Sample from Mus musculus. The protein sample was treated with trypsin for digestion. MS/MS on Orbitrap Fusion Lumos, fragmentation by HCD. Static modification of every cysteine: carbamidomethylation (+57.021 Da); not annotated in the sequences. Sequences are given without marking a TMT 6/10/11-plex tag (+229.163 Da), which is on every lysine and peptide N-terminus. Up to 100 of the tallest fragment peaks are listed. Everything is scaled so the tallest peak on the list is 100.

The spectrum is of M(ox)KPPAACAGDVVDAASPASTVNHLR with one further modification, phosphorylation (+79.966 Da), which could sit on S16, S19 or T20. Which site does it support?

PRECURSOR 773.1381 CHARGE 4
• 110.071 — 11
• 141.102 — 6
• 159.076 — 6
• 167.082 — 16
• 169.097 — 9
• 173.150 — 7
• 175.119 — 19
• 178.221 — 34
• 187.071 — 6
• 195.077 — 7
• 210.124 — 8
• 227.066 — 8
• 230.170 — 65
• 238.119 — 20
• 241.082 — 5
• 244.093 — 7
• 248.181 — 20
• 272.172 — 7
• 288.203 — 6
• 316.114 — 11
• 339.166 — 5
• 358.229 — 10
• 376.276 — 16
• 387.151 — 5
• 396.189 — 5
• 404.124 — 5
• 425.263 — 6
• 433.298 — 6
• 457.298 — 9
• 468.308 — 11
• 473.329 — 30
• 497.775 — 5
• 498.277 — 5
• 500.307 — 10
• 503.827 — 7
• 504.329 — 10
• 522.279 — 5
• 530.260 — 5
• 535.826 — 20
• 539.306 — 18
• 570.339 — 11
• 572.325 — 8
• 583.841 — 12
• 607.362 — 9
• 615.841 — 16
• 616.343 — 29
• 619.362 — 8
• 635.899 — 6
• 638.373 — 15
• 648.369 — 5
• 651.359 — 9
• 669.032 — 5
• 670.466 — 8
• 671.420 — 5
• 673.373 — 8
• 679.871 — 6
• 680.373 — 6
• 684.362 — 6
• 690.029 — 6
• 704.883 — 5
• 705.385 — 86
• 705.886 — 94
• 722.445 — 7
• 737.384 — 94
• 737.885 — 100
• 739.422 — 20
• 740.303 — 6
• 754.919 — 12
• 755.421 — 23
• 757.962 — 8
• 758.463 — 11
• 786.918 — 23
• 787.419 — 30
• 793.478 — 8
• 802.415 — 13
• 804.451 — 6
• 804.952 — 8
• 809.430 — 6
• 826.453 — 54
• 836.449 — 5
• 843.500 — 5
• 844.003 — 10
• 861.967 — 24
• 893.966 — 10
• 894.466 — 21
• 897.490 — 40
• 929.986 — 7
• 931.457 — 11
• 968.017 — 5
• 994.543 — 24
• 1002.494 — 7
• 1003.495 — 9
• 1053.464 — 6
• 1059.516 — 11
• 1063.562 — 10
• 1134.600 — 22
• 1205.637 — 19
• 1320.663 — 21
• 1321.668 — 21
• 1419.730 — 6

Site = S16; peptide = M(ox)KPPAACAGDVVDAAS(ph)PASTVNHLR. With the modification on S16 there is a fit to y7 at 826.453, y8 at 897.490 and y9 at 994.543; with it on S19 there is not. With the modification on S16 there is a fit to y7 at 826.453, y8 at 897.490 and y9 at 994.543; with it on T20 there is not.

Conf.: firm, 99%
Interpreted peaks: 175.119 y1 | 288.203 y2 | 425.263 y3 | 539.306 y4 | 638.373 y5 | 739.422 y6 | 826.453 y7 | 897.490 y8 | 994.543 y9 | 497.775 y9++ | 500.307 b5++ | 535.826 b6++ | 615.841 b7++ | 651.359 b8++ | 679.871 b9++ | 737.384 b10++ | 786.918 b11++ | 836.449 b12++ | 893.966 b13++ | 522.279 y4-NH3 | 809.430 y7-NH3 | 1063.562 y10-H3PO4 | 1134.600 y11-H3PO4 | 1205.637 y12-H3PO4 | 1320.663 y13-H3PO4 | 1419.730 y14-H3PO4 | 670.466 b2-CH4SO | 244.093 internal AGD | 404.124 internal CAGD | 110.071 imm H | 230.170 tag ion | 498.277 y9++ isotope | 680.373 b9++ isotope | 737.885 b10++ isotope | 787.419 b11++ isotope | 894.466 b13++ isotope | 1321.668 y13-H3PO4 isotope